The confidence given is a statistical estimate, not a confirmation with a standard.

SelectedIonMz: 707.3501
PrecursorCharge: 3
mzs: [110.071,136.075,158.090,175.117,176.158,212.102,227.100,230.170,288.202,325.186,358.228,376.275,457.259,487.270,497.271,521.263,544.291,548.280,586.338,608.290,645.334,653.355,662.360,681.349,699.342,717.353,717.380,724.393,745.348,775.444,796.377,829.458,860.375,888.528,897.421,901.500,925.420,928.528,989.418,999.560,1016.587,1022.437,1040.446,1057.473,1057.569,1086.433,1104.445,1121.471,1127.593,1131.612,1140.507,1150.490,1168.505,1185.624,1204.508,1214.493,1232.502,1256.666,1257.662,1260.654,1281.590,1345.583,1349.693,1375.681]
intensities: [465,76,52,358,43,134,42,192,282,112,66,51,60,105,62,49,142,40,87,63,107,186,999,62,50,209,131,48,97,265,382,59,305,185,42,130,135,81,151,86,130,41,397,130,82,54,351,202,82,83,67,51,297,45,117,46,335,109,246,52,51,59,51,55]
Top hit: [TMT6plex]-SGM[Oxidation]SHDEDQLIPNLYR [confident, 99%]
PTMs: a TMT 6/10/11-plex tag on the N-terminus and oxidation on M3 | Molecular formula: C87[13C]4H143N24[15N]O31S | Calculated mass: 2119.0207 Da | Precursor error: +3.7 ppm | Intensity explained: 72% | Backbone bonds with an ion: 10 of 15 | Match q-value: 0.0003 | Source protein: MPN domain-containing protein (NEMVEDRAFT_v1g185061, A7S335) | Location: 1294-1309 | Neutral mass: 2119.028 Da
Identified fragments:
| m/z | ion |
|---|---|
| 110.071 | H immonium |
| 136.075 | Y immonium |
| 158.090 | y1-NH3 |
| 175.117 | y1 |
| 212.102 | internal PN |
| 230.170 | whole tag |
| 325.186 | internal IPN |
| 457.259 | b3-CH4SO |
| 521.263 | b3 |
| 544.291 | b4-CH4SO |
| 548.280 | y4-NH3 |
| 608.290 | b4 |
| 645.334 | y5-NH3 |
| 662.360 | y5 |
| 681.349 | b5-CH4SO |
| 717.353 | a5 |
| 745.348 | b5 |
| 775.444 | y6 |
| 796.377 | b6-CH4SO |
| 860.375 | b6 |
| 888.528 | y7 |
| 925.420 | b7-CH4SO |
| 989.418 | b7 |
| 999.560 | y8-NH3 |
| 1016.587 | y8 |
| 1040.446 | b8-CH4SO |
| 1086.433 | b8-H2O |
| 1104.445 | b8 |
| 1131.612 | y9 |
| 1168.505 | b9-CH4SO |
| 1204.508 | a9 |
| 1214.493 | b9-H2O |
| 1232.502 | b9 |
| 1260.654 | y10 |
| 1281.590 | b10-CH4SO |
| 1345.583 | b10 |
| 1375.681 | y11 |

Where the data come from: Origin (species): Nematostella vectensis. Recorded for this sample: material: decellularized mesoglea (extracellular matrix). Proteins were digested with trypsin. The data come from Q Exactive.